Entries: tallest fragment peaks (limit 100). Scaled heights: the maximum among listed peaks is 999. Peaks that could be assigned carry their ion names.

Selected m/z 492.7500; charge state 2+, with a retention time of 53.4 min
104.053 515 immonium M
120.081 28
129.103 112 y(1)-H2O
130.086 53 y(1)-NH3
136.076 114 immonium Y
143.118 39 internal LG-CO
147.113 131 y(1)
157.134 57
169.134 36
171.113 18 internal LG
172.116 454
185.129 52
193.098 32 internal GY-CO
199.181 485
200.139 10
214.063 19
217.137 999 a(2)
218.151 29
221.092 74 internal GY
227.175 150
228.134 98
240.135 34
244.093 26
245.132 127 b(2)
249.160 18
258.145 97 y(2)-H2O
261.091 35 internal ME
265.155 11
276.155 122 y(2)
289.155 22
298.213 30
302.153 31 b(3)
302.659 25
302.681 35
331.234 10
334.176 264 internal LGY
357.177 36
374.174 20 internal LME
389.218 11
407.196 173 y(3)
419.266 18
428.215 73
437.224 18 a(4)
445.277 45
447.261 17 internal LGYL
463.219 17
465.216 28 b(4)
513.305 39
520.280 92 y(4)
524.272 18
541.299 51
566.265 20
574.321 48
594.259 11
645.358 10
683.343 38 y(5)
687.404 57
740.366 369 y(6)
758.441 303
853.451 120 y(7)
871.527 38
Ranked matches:
1) MLGYLMEK (99%)
Elemental formula: C44H73N9O12S2
Error: +3.5 ppm
Intensity explained: 60%
Cleavages seen: 7 of 7
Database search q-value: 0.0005
Residues the ladder does not order: none

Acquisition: Faecal microbial cells extracted in phosphate/Tween buffer, SDS lysis with bead beating, acetone/methanol precipitation, LysC/trypsin digestion, C18 StageTips; EASY-nLC 1200 with 20 cm C18 column, 113 min gradient, Q Exactive HF top-12 DDA with HCD. Sample conditions: organism: mouse gut metagenome; material: faeces. The digestion used trypsin. MS2 spectra: HCD, acquired on Q Exactive HF.